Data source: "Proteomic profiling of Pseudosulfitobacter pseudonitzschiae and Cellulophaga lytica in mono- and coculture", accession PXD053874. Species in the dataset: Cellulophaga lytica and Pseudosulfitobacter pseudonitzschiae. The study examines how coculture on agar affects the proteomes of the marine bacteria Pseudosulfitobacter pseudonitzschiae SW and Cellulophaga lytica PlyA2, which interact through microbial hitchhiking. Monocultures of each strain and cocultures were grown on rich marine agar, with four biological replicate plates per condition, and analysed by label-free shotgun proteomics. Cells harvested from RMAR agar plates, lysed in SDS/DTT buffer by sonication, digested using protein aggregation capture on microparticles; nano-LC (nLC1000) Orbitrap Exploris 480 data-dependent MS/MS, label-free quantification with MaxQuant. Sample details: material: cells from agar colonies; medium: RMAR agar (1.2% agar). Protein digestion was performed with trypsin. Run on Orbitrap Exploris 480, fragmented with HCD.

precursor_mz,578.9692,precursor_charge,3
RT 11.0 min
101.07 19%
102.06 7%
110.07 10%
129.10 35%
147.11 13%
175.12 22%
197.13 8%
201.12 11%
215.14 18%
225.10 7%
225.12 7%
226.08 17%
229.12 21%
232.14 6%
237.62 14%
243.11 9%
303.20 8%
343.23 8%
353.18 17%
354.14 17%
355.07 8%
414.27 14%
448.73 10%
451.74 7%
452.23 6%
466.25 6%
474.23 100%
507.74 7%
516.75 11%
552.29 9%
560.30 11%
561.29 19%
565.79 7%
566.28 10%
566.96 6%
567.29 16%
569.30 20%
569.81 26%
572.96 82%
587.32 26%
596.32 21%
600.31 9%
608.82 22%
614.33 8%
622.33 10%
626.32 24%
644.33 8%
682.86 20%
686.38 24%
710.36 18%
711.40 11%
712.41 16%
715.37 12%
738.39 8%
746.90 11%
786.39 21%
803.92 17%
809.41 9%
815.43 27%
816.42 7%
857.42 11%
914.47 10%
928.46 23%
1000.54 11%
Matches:
1. QNQINHGKEVLPSDR | confident, 99%
Chemical formula: C72H119N25O25
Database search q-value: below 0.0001
Source protein: Cytochrome c assembly protein (Celly_3147, F0RE09)
Protein positions: 718-732
Order taken from the database: G7-K8, P12-D14
Identified fragments: 175.12 (y1 +R), 474.23 (y4 +PSD), 237.62 (y4^2+), 587.32 (y5 +L), 686.38 (y6 +V), 815.43 (y7 +E), 1000.54 (y9 +GK), 569.30 (y10^2+ +H), 626.32 (y11^2+ +N), 682.86 (y12^2+ +I), 746.90 (y13^2+ +Q), 803.92 (y14^2+ +N), 243.11 (b2 +QN), 560.30 (y10-18^2+), 738.39 (y13-17^2+), 225.10 (b2-18), 226.08 (b2-17), 354.14 (b3-17), 466.25 (b4-18), 451.74 (b8-18^2+), 452.23 (b8-17^2+), 516.75 (b9-17^2+), 565.79 (b10-18^2+), 566.28 (b10-17^2+), 622.33 (b11-18^2+), 101.07 (a1), 572.96 (prec-18^3+), 102.06 (E immonium), 110.07 (H immonium), 569.81 (y10^2+ 13C)
Looks chimeric with: VEAFNPGHSAK/2 at m/z 578.79, with 147.11 (y1), 229.12 (b2), 596.32 (y6), 710.36 (y7), 857.42 (y8), 928.46 (y9)